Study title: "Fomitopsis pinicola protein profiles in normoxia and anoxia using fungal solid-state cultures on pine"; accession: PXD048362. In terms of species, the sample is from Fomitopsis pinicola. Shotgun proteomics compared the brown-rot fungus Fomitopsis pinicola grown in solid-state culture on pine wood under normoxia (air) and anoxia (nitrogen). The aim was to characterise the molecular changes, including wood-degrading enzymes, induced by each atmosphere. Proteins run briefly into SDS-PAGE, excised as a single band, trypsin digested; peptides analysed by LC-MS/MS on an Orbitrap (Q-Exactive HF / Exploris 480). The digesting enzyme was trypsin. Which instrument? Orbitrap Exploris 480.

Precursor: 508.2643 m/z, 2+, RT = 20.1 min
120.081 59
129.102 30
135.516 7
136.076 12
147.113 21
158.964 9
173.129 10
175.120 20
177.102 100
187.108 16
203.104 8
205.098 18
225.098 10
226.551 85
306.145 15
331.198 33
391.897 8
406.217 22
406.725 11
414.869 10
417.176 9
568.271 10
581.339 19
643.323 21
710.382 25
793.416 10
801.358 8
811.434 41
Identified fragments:
- 147.113: y1
- 331.198: y3
- 581.339: y5
- 710.382: y6
- 811.434: y7
- 406.217: y7^2
- 205.098: b2
- 306.145: b3
- 129.102: y1-18
- 793.416: y7-18
- 417.176: b4-18
- 177.102: a2
- 225.098: int(HS)
- 120.081: Imm-F
Match: GFTEIHSPK [99%]
Mass error: +0.6 ppm
Backbone bonds with an ion: 5 of 8
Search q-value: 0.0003
Protein: Aspartate--tRNA ligase, cytoplasmic (FOMPIDRAFT_1014148, S8EJ70)
Stretches of unproven order: G1-F2, I5-H6, S7-P8